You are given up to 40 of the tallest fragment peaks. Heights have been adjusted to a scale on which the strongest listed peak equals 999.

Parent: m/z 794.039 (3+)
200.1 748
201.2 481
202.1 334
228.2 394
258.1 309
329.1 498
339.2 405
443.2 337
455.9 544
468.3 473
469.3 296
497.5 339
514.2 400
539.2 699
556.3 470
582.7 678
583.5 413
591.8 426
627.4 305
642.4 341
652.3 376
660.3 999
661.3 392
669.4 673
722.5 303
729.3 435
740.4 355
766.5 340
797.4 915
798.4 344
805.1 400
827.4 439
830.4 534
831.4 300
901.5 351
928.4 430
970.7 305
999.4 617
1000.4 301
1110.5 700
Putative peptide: no peptide assigned

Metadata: Organism: Homo sapiens. The peptides were measured on Orbitrap Fusion Lumos. The fragment scans are low resolution (about ±0.5 m/z).